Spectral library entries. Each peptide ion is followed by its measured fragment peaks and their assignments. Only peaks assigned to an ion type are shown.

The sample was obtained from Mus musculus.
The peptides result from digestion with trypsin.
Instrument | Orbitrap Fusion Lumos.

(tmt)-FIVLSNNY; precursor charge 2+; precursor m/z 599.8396
120.0811 : 30 = F immonium
136.0760 : 373 = Y immonium
173.1288 : 17 = int. LS-CO
182.0816 : 58 = y(1)
184.0721 : 50 = int. SN-H2O
201.1239 : 20 = int. LS
202.0827 : 76 = int. SN
229.0935 : 19 = int. NN
230.1707 : 316 = whole tag
279.0982 : 49 = y(2)-NH3
296.1248 : 22 = y(2)
349.2446 : 93 = a(1)
377.2396 : 478 = b(1)
462.3288 : 151 = a(2)
490.3238 : 949 = b(2)
561.3975 : 115 = a(3)
571.3773 : 24 = b(3)-H2O
589.3923 : 1000 = b(3)
674.4819 : 41 = a(4)
702.4767 : 306 = b(4)
761.5135 : 25 = a(5)
771.4975 : 115 = b(5)-H2O
789.5088 : 88 = b(5)
885.5408 : 21 = b(6)-H2O
903.5513 : 40 = b(6)
Estimated probability: 0.99